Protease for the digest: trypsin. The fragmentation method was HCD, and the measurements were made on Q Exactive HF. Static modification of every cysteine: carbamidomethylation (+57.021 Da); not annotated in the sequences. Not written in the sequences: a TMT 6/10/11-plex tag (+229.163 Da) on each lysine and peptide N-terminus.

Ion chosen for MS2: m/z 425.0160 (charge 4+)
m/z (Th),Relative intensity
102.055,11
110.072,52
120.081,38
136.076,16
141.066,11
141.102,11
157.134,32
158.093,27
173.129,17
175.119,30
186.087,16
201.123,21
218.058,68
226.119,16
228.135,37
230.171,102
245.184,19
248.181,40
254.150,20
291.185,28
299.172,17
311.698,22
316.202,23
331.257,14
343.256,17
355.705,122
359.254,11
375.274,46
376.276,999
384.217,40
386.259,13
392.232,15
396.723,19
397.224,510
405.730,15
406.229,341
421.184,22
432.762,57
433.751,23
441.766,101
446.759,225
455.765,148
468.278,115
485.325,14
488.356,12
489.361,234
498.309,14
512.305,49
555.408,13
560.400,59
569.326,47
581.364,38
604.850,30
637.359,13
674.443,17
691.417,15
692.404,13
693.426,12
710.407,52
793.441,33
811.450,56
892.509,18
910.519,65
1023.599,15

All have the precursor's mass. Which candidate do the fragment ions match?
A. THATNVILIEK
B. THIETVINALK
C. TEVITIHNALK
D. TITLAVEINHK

B - THIETVINALK. Ion matches (b and y): 2 for A, 18 for B, 9 for C and 1 for D.

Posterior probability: 99%
Interpreted peaks:
imm. E	102.055
imm. H	110.072
internal NA-CO	158.093
internal TV-CO	173.129
internal NA	186.087
internal TV	201.123
internal IN	228.135
tag ion	230.171
y2^2	245.184
b3^2	291.185
internal INA	299.172
b4^2	355.705
y1-NH3	359.254
y1	376.276
b5-H2O^2	397.224
b5^2	406.229
b6-H2O^2	446.759
b6^2	455.765
b2	468.278
y7-H2O^2	485.325
y2	489.361
b7^2	512.305
y3	560.400
b8^2	569.326
b3	581.364
b9^2	604.850
y4	674.443
b4-H2O	692.404
b4	710.407
b5-H2O	793.441
b5	811.450
b6-H2O	892.509
b6	910.519
b7	1023.599